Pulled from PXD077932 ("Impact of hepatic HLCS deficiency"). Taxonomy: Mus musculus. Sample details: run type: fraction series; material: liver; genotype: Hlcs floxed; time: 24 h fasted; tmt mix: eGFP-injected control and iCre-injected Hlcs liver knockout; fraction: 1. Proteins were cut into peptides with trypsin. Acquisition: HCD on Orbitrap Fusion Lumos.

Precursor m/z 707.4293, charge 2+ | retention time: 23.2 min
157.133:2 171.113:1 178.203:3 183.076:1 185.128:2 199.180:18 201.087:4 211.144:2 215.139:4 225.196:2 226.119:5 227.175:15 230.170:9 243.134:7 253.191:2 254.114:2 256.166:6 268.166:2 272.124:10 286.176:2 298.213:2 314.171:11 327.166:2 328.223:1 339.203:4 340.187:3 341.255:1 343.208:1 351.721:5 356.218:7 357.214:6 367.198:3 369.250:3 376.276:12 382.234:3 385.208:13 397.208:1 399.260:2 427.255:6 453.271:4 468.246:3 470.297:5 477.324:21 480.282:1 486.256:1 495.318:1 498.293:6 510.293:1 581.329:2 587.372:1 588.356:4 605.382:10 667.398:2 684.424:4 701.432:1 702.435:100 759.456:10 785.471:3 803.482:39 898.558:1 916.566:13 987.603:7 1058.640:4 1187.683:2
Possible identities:
  LLEAAITPQTK(tmt) [near certain, 99%]
Elemental formula: C61[13C]4H113N14[15N]O19
Monoisotopic mass: 1412.8442 Da
Intensity explained: 86%
Bonds covered: 9 of 10
Source protein: Cystathionine gamma-lyase (Cth, Q8VCN5)
Position in protein: 141-151
Fragment matches: 157.133 (int. AI-CO); 183.076 (int. EA-H2O); 185.128 (int. AI); 199.180 (a2); 201.087 (int. EA); 215.139 (int. IT); 226.119 (int. PQ); 227.175 (b2); 230.170 (whole tag); 243.134 (int. LE); 254.114 (int. EAA-H2O); 256.166 (int. AAI); 268.166 (int. AIT-H2O); 272.124 (int. EAA); 286.176 (int. AIT); 314.171 (int. LEA); 327.166 (int. TPQ); 328.223 (a3); 356.218 (b3); 357.214 (int. AAIT); 376.276 (y1); 385.208 (int. LEAA); 399.260 (a4); 427.255 (b4); 470.297 (a5); 477.324 (y2); 480.282 (b5-H2O); 498.293 (b5); 587.372 (y3-H2O); 588.356 (y3-NH3); 605.382 (y3); 684.424 (y4-H2O); 702.435 (y4); 785.471 (y5-H2O); 803.482 (y5); 898.558 (y6-H2O); 916.566 (y6); 987.603 (y7); 1058.640 (y8); 1187.683 (y9)